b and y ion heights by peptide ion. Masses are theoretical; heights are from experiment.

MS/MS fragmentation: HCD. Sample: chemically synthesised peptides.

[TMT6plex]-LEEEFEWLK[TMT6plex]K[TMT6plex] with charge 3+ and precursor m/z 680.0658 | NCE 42
343.254 59 b1
367.270 16 y2(2+)
376.276 100 y1
423.812 16 y3(2+)
472.297 48 b2
516.852 39 y4(2+)
581.373 11 y5(2+)
601.339 43 b3
654.908 17 y6(2+)
719.429 8 y7(2+)
730.382 55 b4
733.534 29 y2
783.950 10 y8(2+)
831.961 8 b9(2+)
846.618 17 y3
848.472 13 y9(2+)
877.450 23 b5
1006.493 47 b6
1032.697 11 y4
1161.740 6 y5
1192.572 18 b7
1305.656 10 b8
1308.808 4 y6

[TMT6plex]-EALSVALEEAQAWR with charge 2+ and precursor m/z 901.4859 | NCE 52
175.119 43 y1
359.213 100 b1
361.198 6 y2
430.250 64 b2
432.235 5 y3
543.334 34 b3
560.294 1 y4
630.366 49 b4
729.434 19 b5
760.374 2 y6
800.472 21 b6
913.556 2 b7

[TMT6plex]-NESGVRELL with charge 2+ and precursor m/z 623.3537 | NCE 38
132.102 16 y1
245.186 20 y2
344.213 35 b1
436.743 100 b6(2+)
473.256 56 b2
501.264 74 b7(2+)
530.330 8 y4
557.806 53 b8(2+)
560.288 25 b3
617.309 92 b4
629.398 5 y5
686.420 15 y6
716.378 60 b5
773.452 56 y7
902.494 23 y8

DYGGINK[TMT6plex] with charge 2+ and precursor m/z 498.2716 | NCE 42
279.098 21 b2
336.119 13 b3
376.276 65 y1
393.140 10 b4
490.319 100 y2
603.403 10 y3
660.424 8 y4
717.446 22 y5

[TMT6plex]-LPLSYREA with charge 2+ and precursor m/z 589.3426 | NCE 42
343.254 100 b1
375.199 8 y3
440.307 9 b2
480.297 8 b6(2+)
538.262 5 y4
553.391 28 b3
625.294 12 y5
640.423 32 b4
738.378 11 y6
803.486 8 b5
835.431 85 y7

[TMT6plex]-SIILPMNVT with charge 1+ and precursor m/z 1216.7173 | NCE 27
317.202 2 b1
430.286 8 b2
543.370 30 b3
561.270 9 y5
656.454 100 b4
674.354 5 y6
753.507 2 b5
884.548 7 b6
998.591 14 b7
1097.659 35 b8

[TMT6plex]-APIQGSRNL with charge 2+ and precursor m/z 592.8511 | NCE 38
132.102 1 y1
246.145 5 y2
301.207 75 b1
398.260 4 b2
402.246 2 y3
442.751 5 y8(2+)
470.282 32 b7(2+)
489.278 2 y4
511.344 24 b3
527.304 17 b8(2+)
546.299 10 y5
639.403 20 b4
674.358 11 y6
696.424 10 b5
783.456 8 b6
787.442 5 y7
884.495 100 y8

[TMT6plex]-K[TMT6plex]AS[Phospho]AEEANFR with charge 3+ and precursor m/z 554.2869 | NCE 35
175.119 100 y1
294.218 50 b1(2+)
322.187 12 y2
329.736 53 b2(2+)
413.235 15 b3(2+)
507.267 58 y4
513.275 30 b5(2+)
577.797 35 b6(2+)
636.310 37 y5
670.337 22 b8(2+)
743.871 18 b9(2+)
765.353 14 y6
836.390 48 y7

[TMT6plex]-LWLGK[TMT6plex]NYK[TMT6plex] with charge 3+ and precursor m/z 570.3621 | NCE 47
343.254 100 b1
376.276 47 y1
528.852 3 b5(2+)
529.334 50 b2
534.334 8 y5(2+)
539.339 22 y2
585.874 2 b6(2+)
590.876 8 y6(2+)
642.418 18 b3
653.382 25 y3
683.916 8 y7(2+)
699.439 8 b4
1067.661 4 y5

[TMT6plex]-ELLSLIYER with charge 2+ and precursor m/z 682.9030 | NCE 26
175.119 100 y1
304.162 4 y2
359.213 26 b1
467.225 7 y3
472.297 17 b2
580.309 6 y4
585.381 13 b3
672.413 10 b4
693.393 5 y5
780.425 15 y6
785.497 25 b5
893.509 16 y7
898.581 39 b6
1006.593 24 y8
1061.644 17 b7
1190.687 39 b8

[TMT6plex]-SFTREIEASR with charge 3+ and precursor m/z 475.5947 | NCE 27
175.119 74 y1
262.151 13 y2
288.161 4 y5(2+)
317.202 18 b1
333.188 75 y3
361.213 47 b4(2+)
425.735 31 b5(2+)
430.733 6 y7(2+)
462.231 100 y4
464.271 51 b2
481.257 6 y8(2+)
482.277 19 b6(2+)
546.798 96 b7(2+)
554.791 17 y9(2+)
565.318 31 b3
575.315 61 y5
582.317 61 b8(2+)
625.833 69 b9(2+)